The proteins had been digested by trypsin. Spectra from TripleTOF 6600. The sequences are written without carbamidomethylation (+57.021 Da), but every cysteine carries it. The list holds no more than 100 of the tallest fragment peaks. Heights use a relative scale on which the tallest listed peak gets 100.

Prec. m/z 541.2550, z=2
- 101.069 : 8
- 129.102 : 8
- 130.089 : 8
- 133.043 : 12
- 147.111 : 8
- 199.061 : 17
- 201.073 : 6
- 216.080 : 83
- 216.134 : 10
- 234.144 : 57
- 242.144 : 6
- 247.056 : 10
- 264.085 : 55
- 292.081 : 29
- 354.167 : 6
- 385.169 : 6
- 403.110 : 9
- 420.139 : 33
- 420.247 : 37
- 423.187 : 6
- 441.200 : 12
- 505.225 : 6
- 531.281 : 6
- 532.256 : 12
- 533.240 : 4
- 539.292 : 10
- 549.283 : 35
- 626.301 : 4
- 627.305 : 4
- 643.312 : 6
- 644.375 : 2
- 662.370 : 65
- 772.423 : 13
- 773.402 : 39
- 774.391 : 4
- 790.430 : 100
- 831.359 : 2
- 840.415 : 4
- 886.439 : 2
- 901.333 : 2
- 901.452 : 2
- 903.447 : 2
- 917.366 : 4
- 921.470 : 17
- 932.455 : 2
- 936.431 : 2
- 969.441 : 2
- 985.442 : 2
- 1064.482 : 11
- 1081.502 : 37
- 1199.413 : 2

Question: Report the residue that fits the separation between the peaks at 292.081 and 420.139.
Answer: gap=128.058; residue=glutamine (Q); residue mass=128.059

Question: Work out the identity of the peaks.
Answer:
147.111 y1
234.144 y2
420.247 y4
549.283 y5
662.370 y6
790.430 y7
921.470 y8
292.081 b2
420.139 b3
129.102 y1-18
216.134 y2-18
531.281 y5-18
772.423 y7-18
773.402 y7-17
903.447 y8-18
403.110 b3-17
133.043 a1
264.085 a2
532.256 precursor-18^2
1081.502 precursor

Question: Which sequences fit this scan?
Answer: CMQIESVSK (almost certain)

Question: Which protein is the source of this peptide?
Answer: Glutathione S-transferase (LOC101515160, A0A0X9LEN0), residues 189 to 197.